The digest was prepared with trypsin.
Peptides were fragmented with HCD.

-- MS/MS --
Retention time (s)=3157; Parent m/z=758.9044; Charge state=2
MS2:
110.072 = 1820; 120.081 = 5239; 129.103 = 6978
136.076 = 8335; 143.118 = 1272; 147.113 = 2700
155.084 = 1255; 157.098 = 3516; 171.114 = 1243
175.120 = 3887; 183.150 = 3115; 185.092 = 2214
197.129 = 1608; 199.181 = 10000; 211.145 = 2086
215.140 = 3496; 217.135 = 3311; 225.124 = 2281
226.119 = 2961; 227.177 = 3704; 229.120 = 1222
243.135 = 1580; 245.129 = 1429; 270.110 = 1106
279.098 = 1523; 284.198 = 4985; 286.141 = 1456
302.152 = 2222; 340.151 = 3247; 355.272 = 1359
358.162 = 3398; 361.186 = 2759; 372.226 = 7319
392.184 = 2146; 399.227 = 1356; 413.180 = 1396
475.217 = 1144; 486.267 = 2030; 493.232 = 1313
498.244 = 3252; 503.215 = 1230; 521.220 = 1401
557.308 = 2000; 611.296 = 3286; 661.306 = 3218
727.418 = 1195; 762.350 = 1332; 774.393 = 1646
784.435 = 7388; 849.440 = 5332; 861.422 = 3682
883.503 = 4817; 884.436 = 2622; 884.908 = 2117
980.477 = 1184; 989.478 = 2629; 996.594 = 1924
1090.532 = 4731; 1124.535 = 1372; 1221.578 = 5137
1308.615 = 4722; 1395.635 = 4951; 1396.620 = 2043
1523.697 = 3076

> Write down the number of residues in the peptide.
It has 14 residues.

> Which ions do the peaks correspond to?
* 147.113 = y1 +K
* 372.226 = y3 +PQ
* 486.267 = y4 +N
* 557.308 = y5 +A
* 727.418 = y7 +AV
* 784.435 = y8 +G
* 883.503 = y9 +V
* 996.594 = y10 +L
* 243.135 = b2 +EL
* 358.162 = b3 +D
* 521.220 = b4 +Y
* 129.103 = y1-H2O
* 225.124 = b2-H2O
* 340.151 = b3-H2O
* 503.215 = b4-H2O
* 215.140 = a2
* 493.232 = a4
* 392.184 = LDY internal
* 136.076 = Imm-Y

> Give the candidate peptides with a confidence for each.
ELDYLVGAVANPQK
Certainty: 99%

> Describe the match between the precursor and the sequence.
The deviation from the calculated m/z of 758.9039 is +0.6 ppm.

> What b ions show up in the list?
b2, b3 and b4.

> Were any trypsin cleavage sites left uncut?
No missed cleavages.